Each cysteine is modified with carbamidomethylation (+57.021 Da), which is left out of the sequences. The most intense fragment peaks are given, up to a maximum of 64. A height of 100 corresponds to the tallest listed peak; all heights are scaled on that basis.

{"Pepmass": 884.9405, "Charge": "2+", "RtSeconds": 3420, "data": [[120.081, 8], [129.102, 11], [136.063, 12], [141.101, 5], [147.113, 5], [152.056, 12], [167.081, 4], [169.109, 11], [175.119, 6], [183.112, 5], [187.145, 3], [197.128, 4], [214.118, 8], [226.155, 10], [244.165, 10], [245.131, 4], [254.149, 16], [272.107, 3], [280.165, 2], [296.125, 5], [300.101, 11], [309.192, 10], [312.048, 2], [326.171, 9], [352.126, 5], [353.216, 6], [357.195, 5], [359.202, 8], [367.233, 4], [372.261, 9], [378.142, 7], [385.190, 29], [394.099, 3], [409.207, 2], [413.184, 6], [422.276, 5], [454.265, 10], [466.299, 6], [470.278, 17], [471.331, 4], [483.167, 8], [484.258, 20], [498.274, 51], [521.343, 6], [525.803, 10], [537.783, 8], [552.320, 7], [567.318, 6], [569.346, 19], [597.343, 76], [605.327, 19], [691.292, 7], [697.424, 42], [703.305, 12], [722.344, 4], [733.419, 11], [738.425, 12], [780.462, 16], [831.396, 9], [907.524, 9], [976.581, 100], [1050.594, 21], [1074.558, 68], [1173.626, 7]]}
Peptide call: LS(ph)AMLVPVT(ph)PEVKPK
How sure: confident
Modifications: phosphorylation on S2 and phosphorylation on T9; Formula: C74H131N17O26P2S; Theoretical neutral mass: 1767.8647 Da; Mass error: +1.0 ppm; Explained intensity: 62%; Backbone bonds with an ion: 9 of 14; From protein: High mobility group nucleosome-binding domain-containing protein 5 (HMGN5, P82970); Order taken from the database: L1-A3, P7-T9, P10-E11
Fragment matches:
- y1-H2O+, 129.10
- y1+, 147.11
- b2-H3PO4+, 183.11
- int. VP, 197.13
- y2-H2O+, 226.16
- y2+, 244.17
- int. ML, 245.13
- b3-H3PO4+, 254.15
- int. PEV, 326.17
- b3+, 352.13
- y3+, 372.26
- int. PVT(ph), 378.14
- b4-H3PO4+, 385.19
- int. PEVK, 454.27
- y4+, 471.33
- b4+, 483.17
- b5-H3PO4+, 498.27
- y9++, 537.78
- b6-H3PO4+, 597.34
- y6+, 697.42
- int. PVT(ph)PEV, 703.31
- y7-H3PO4+, 780.46
- y9-H3PO4+, 976.58
- y9+, 1074.56
- y10+, 1173.63

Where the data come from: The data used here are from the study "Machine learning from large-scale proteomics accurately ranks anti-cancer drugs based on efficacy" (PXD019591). The sample was taken from Homo sapiens. Conditions of this sample: material: cancer cell line. The peptides result from digestion with trypsin. Tandem mass spectra were obtained on Q Exactive Plus.